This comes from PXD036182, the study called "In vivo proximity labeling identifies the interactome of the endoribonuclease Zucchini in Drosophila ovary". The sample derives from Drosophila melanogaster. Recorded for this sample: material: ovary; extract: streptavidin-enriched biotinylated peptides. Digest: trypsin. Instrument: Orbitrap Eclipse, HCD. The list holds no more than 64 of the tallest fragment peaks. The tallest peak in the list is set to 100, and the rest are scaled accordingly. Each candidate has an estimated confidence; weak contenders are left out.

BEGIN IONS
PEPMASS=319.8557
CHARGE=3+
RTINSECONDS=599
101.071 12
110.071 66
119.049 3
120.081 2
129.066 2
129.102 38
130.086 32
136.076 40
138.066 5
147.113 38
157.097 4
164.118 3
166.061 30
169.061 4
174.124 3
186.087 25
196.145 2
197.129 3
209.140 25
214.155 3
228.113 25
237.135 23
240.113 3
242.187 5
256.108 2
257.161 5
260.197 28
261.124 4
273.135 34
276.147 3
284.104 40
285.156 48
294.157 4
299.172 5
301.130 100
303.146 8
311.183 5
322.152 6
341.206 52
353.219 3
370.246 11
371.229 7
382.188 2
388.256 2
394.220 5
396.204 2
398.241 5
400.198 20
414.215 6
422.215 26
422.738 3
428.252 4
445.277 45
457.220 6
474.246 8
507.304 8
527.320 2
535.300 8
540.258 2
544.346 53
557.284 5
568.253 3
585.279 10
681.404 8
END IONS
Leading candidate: IYHVGQIK
Confidence: confident, 99%
PTMs: none; Formula: C45H72N12O11; Mass error: +1.0 ppm; Bond coverage: 7 of 7; Residues whose order the peaks leave open: none
Annotation:
101.071 imm Q
110.071 imm H
129.102 y1-H2O+
130.086 y1-NH3+
136.076 imm Y
147.113 y1+
242.187 y2-H2O+
260.197 y2+
285.156 int(VGQ)
294.157 int(HVG)
299.172 int(GQI)
341.206 y6++
370.246 y3-H2O+
371.229 y3-NH3+
388.256 y3+
396.204 b3-H2O+
398.241 int(VGQI)
400.198 int(YHV)
414.215 b3+
422.215 int(HVGQ)
422.738 y7++
428.252 y4-NH3+
445.277 y4+
457.220 int(YHVG)
527.320 y5-NH3+
544.346 y5+
681.404 y6+